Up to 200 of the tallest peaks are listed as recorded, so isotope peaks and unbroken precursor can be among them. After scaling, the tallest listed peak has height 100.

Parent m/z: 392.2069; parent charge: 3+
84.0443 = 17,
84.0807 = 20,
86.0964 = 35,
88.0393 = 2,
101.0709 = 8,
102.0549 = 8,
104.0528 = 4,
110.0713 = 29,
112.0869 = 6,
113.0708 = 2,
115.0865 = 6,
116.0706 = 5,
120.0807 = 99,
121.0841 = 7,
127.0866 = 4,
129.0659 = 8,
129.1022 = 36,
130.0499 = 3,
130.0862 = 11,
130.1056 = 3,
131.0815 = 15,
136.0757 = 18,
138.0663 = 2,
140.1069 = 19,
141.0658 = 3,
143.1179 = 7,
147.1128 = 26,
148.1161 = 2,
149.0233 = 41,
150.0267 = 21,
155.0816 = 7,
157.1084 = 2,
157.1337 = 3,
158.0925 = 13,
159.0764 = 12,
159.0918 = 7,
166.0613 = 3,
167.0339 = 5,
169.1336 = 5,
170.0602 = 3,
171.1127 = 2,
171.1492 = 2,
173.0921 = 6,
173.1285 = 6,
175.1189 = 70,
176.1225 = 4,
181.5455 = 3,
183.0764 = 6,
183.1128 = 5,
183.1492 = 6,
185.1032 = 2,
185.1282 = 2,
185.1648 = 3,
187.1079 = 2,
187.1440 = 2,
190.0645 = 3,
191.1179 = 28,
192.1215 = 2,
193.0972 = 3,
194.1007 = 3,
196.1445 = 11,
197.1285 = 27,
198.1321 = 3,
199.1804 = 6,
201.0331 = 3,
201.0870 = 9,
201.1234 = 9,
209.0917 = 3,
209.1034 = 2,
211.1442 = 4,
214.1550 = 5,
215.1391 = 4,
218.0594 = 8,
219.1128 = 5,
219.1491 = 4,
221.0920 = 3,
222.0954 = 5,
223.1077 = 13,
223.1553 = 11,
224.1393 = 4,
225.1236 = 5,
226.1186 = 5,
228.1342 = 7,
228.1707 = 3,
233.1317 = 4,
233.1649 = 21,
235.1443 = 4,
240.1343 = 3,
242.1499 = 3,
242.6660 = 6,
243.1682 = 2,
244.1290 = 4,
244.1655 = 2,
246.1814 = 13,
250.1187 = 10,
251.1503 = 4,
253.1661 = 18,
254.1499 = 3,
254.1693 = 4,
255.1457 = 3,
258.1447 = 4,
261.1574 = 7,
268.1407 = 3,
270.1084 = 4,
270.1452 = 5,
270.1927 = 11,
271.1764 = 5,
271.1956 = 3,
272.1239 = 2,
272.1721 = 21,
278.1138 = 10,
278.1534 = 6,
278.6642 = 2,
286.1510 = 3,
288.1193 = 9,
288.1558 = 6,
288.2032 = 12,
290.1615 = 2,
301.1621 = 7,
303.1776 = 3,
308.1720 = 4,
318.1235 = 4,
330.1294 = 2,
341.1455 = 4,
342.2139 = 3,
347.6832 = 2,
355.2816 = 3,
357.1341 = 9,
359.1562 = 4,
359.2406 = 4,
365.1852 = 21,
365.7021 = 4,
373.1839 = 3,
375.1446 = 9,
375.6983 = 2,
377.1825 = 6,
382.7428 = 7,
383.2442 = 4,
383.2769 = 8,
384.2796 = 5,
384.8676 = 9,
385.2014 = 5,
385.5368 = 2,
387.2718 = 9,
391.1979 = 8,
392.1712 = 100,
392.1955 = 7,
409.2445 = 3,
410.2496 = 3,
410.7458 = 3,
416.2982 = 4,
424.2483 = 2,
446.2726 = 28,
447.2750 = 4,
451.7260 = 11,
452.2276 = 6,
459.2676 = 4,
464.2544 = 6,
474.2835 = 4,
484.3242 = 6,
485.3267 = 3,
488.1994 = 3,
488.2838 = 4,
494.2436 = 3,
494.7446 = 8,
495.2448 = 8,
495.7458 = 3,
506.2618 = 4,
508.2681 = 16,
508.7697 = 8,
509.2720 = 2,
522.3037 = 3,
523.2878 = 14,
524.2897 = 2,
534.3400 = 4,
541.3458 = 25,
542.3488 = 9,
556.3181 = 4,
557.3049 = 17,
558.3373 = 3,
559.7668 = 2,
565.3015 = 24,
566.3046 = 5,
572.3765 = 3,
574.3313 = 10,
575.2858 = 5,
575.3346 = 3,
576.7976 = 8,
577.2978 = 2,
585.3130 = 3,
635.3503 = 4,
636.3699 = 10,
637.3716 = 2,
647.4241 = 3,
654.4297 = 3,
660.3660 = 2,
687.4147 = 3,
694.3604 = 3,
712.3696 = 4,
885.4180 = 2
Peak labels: y1 175.1189; y2 359.2406; y3 446.2726; y4 574.3313; y5 687.4147; b2 159.0764; b3 288.1193; b4 359.1562; b5 488.1994; y1-H2O 157.1084; y1-NH3 158.0925; y2-NH3 342.2139; y4-H2O 556.3181; y4-NH3 557.3049; y4-H2O²⁺ 278.6642; b2-H2O 141.0658; b3-H2O 270.1084; b4-H2O 341.1455; a2 131.0815; imm(E-H2O) 84.0443; imm(L/I) 86.0964; imm(Q) 101.0709; imm(E) 102.0549; imm(R-NH3) 112.0869; y1 iso1 176.1225; y3 iso1 447.2750; y4 iso1 575.3346
Peptide call: SAEAELQSK(+56.03)R
Certainty: fairly confident
Modifications: propionylation on K9
Molecular formula: C48H83N15O19
Monoisotopic mass: 1173.5990 Da
Precursor error: -0.1 ppm
Share of listed intensity explained: 18%
Backbone bonds with an ion: 8 of 9
Species: Homo sapiens
Neutral mass: 1173.599 Da
Residues whose order the peaks leave open: S1-A2

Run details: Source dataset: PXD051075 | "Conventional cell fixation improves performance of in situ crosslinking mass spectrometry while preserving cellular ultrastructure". The study covers Escherichia coli and Homo sapiens. Conditions of this sample: strain: A549; material: cells; treatment: 4% formaldehyde fixation; dose: 1 mM labeling reagent; time: 30 min labeling; medium: Ham's F-12K with 10% FBS. The protein sample was treated with trypsin for digestion. The instrument in this experiment was Orbitrap Eclipse; ions were fragmented by HCD.